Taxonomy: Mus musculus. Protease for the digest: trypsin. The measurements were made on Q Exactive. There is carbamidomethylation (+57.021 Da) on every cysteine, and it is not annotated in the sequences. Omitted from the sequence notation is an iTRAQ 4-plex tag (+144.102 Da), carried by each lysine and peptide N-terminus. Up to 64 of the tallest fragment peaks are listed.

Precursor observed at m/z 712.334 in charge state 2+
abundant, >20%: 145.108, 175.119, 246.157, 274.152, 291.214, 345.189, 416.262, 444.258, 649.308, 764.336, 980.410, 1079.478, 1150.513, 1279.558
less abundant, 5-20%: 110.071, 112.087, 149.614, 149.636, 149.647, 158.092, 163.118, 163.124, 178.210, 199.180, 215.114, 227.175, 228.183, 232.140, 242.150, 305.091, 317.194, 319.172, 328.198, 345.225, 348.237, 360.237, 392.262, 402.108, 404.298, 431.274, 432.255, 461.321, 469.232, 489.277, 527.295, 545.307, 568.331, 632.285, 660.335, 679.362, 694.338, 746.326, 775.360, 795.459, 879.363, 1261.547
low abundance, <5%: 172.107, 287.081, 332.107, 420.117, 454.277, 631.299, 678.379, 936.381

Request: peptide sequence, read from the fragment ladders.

For precursor m/z 712.334 and charge 2+: neutral mass 1422.653 Da.

Reading the y ions from the C-terminus, with water plus a proton (19.018) as the start:
y1 175.119: +156.101 = R
y2 232.140: +57.021 = G
y3 345.225: +113.085 = L/I
y4 432.255: +87.030 = S
y5 489.277: +57.022 = G
y6 649.308: +160.031 = C(+57.02)
y7 764.336: +115.028 = D
y8 879.363: +115.027 = D
y9 980.410: +101.047 = T
y10 1079.478: +99.068 = V
y11 1150.513: +71.035 = A
Gap from the last y ion to MH+: 273.15 = E with the terminal +144.10

b series, read from the N-terminus, starting from a proton (1.007):
b1 274.152: +273.145 = E with the terminal +144.10
b2 345.189: +71.037 = A
b3 444.258: +99.069 = V
b4 545.307: +101.049 = T
b5 660.335: +115.028 = D
b6 775.360: +115.025 = D

Peptide: EAVTDDCGSLGR | calculated mass: 1422.653 Da. The mass differences alone cannot distinguish L from I.

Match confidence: 0.99
Peak identities: 175.119: y_1; 232.140: y_2; 345.225: y_3; 432.255: y_4; 489.277: y_5; 649.308: y_6; 764.336: y_7; 879.363: y_8; 980.410: y_9; 1079.478: y_10; 1150.513: y_11; 274.152: b_1; 345.189: b_2; 444.258: b_3; 545.307: b_4; 660.335: b_5; 775.360: b_6; 158.092: y_1-NH3; 215.114: y_2-NH3; 328.198: y_3-NH3; 631.299: y_6-H2O; 632.285: y_6-NH3; 746.326: y_7-H2O; 527.295: b_4-H2O; 246.157: a_1; 317.194: a_2; 416.262: a_3; 287.081: int. CGS-H2O; 305.091: int. CGS; 332.107: int. TDD; 420.117: int. DCGS; 112.087: imm(R-NH3); 145.108: whole tag